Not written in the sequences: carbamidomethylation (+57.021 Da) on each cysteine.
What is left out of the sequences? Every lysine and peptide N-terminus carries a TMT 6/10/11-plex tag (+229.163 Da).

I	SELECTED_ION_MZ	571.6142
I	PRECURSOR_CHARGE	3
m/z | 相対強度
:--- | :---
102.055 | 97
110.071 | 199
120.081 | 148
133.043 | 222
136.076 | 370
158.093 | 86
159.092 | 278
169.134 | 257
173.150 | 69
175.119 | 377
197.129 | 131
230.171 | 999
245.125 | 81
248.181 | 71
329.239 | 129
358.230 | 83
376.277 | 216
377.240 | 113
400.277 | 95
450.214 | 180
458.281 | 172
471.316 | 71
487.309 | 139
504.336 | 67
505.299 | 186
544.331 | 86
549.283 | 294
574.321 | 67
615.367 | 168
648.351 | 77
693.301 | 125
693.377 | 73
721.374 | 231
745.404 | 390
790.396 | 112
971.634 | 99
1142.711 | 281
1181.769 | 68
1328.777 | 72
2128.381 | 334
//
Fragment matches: 175.119 y_1, 450.214 y_4, 549.283 y_5, 648.351 y_6, 745.404 y_7, 377.240 b_1, 505.299 b_2, 721.374 b_4, 158.093 y_1-NH3, 245.125 y_2-NH3, 574.321 b_3-H2O, 790.396 b_5-H2O, 693.377 a_4, 102.055 Imm-E, 120.081 Imm-F, 133.043 Imm-C(cam), 230.171 intact tag
Top hit: FQSESCPVVGMSR
Assignment confidence: 99%
Molecular formula: C69[13C]4H118N19[15N]O23S2
Precursor mass error: -1.0 ppm
Cleavages seen: 8 of 12
Species: Homo sapiens
Precursor neutral mass: 1711.821 Da
Residues the ladder does not order: S3-E4, S5-C6, G10-S12

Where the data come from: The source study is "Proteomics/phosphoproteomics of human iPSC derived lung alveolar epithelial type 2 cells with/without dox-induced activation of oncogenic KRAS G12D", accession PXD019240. Sample species: Homo sapiens. Experimental condition: strain: iPSC line with NKX2-1 GFP and SFTPC tdTomato reporters; material: iPSC-derived alveolar epithelial type 2 cells; genotype: doxycycline-inducible KRAS G12D in AAVS1; extract: whole proteome; tmt mix: doxycycline vs vehicle. Digest: trypsin. Source instrument: Q Exactive HF-X. Peaks come from MaxQuant's processed lists, in which most multiply charged fragments are given as 1+.